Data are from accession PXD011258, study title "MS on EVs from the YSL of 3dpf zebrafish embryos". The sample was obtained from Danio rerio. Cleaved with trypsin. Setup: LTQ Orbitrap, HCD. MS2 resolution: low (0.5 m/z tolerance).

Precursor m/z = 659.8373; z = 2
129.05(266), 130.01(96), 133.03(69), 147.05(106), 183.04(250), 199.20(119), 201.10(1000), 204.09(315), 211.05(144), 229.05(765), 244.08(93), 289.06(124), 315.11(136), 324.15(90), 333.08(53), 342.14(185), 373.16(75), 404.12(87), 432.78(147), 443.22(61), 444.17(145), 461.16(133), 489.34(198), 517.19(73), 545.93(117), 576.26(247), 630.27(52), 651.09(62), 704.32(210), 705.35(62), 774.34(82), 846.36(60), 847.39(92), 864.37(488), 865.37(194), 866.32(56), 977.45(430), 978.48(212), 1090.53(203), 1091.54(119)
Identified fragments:
y1-H2O+	129.05
y1+	147.05
a2+	201.10
y2+	204.09
b2-H2O+	211.05
b2+	229.05
y5++	289.06
y3-H2O+	315.11
b3-H2O+	324.15
y3+	333.08
b3+	342.14
y7++	432.78
y4-H2O+	443.22
y4-NH3+	444.17
y4+	461.16
y8++	489.34
y9++	545.93
y5+	576.26
y6+	704.32
y6+ 13C	705.35
y7-H2O+	846.36
y7-NH3+	847.39
y7+	864.37
y7+ 13C	865.37
y8+	977.45
y8+ 13C	978.48
y9+	1090.53
y9+ 13C	1091.54
Best hit: EVILC(cam)KDQEGK, probability 0.99
PTMs: carbamidomethylation on C5; Elemental formula: C55H95N15O20S; Theoretical neutral mass: 1317.6599 Da; Precursor mass error: +0.1 ppm; Explained intensity: 85%; Cleavages seen: 9 of 10; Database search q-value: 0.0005; Taxon: Danio rerio; Neutral mass: 1317.660 Da; Order not fixed by the main ion series: E1-V2